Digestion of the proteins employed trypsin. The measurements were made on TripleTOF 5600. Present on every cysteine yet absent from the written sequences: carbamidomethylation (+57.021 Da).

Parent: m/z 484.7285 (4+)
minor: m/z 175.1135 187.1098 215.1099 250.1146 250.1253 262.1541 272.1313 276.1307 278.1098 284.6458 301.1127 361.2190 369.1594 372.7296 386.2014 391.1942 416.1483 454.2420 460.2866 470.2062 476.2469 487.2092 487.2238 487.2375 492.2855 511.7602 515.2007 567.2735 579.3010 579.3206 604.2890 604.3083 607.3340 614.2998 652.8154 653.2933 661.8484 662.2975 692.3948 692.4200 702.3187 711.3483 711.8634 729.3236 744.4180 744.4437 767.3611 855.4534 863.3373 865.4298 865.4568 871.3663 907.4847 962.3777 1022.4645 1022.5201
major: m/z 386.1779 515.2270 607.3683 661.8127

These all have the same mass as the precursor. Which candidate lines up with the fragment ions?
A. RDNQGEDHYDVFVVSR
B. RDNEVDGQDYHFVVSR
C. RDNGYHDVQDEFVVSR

B: RDNEVDGQDYHFVVSR. Match counts for b and y ions: 6 for A, 17 for B and 6 for C.

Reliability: 99%
Labelled peaks:
mz,ion
515.2270,b4
661.8127,y11++
607.3683,y5
386.1779,b3
744.4180,y6
1022.5201,y8
511.7602,y8++
907.4847,y7
361.2190,y3
460.2866,y4
652.8154,y11-H2O++
653.2933,y11-NH3++
604.2890,y10++
567.2735,y9-NH3++
262.1541,y2
767.3611,y13-NH3++
614.2998,b5
272.1313,b2
711.3483,y12++
187.1098,internal-VS
369.1594,b3-NH3
454.2420,y7++
729.3236,b6